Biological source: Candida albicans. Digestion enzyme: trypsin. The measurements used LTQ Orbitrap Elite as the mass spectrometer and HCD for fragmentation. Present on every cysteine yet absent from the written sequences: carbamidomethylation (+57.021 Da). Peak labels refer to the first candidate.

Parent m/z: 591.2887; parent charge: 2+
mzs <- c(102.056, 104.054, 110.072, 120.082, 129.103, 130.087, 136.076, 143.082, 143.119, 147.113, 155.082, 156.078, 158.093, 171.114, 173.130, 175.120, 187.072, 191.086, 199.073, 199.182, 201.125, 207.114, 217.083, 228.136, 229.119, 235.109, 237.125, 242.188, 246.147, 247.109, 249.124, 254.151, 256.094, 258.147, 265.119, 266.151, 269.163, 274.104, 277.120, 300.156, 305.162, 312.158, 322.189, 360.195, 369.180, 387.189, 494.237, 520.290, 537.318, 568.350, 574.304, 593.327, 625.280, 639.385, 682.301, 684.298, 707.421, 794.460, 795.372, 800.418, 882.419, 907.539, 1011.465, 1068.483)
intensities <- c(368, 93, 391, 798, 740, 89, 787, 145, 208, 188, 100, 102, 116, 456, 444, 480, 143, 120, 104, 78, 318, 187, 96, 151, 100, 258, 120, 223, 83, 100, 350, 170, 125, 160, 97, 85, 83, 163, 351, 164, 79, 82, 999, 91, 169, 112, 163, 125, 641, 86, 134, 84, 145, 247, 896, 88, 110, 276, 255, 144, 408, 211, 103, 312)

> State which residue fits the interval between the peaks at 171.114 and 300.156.
The match is glutamate (E): gap 129.042, residue mass 129.043.

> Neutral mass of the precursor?
Applying (m/z − 1.00728) × 2 yields 1180.563 Da.

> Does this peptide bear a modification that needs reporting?
No, there is none to report.

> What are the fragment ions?
102.06 (imm E) | 104.05 (imm M) | 120.08 (imm F) | 143.12 (a2) | 158.09 (y1-NH3) | 171.11 (b2) | 175.12 (y1) | 256.09 (GES-H2O internal) | 258.15 (SLG internal) | 274.10 (GES internal) | 300.16 (b3) | 305.16 (y2-NH3) | 322.19 (y2) | 369.18 (b4-H2O) | 387.19 (b4) | 494.24 (y4) | 625.28 (y5) | 682.30 (y6) | 882.42 (y8) | 1011.47 (y9) | 1068.48 (y10)

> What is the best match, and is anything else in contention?
LGESLGMGDFR 99%

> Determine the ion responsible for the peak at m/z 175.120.
mz=175.120; ion=y1; description=the last residue (R), charge 1+

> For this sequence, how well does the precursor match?
m/z calculated: 591.2846. Resulting error: +6.9 ppm.